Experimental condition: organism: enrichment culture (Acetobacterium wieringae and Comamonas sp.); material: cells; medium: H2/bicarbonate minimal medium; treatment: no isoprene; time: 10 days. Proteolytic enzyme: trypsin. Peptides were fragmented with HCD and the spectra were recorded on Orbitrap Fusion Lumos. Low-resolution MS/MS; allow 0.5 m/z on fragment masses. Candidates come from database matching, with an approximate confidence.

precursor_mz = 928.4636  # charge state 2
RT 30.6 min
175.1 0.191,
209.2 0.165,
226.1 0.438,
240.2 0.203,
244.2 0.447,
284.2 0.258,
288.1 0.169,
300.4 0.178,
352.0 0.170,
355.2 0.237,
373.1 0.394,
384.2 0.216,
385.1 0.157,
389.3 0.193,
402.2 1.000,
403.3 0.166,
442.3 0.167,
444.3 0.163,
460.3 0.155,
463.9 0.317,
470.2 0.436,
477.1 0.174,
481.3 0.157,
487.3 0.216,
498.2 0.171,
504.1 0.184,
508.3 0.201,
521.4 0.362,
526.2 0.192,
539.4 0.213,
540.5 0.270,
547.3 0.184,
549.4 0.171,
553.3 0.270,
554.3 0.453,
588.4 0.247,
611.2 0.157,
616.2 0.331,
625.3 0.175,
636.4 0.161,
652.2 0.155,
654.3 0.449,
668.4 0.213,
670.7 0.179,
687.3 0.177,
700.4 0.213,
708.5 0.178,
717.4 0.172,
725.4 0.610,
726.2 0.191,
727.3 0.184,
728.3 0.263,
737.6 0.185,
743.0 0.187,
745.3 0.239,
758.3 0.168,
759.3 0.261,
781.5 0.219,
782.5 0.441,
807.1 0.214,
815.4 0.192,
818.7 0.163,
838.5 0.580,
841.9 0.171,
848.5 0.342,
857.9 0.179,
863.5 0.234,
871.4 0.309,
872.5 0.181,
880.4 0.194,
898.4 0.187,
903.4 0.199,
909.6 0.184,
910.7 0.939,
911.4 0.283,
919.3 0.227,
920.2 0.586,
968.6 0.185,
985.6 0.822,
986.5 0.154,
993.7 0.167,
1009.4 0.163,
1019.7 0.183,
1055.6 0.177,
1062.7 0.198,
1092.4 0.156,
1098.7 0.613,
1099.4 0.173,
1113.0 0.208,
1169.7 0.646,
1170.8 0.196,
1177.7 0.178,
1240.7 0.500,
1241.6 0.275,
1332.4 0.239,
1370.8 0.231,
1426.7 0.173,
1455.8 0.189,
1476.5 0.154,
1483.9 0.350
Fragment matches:
y4 402.2
y9 985.6
y11 1169.7
y10 1098.7
y7 725.4
y8 838.5
y12 1240.7
y6 654.3
b2 244.2
b2-H2O 226.1
b4-NH3 470.2
b3 373.1
y5-H2O 521.4
y14 1483.9
b5 616.2
b8 871.4
y12 13C 1241.6
b3-H2O 355.2
b4 487.3
y15(2+) 807.1
y5 539.4
y11 13C 1170.8
y7 13C 726.2
b8 13C 872.5
b6 687.3
a13 1426.7
b7 758.3
y4 13C 403.3
y6-H2O 636.4
y9 13C 986.5
First choice: DKENEAALFIADHPTGK, 0.99
PTMs: none; Matched intensity: 42%; Bonds covered: 12 of 16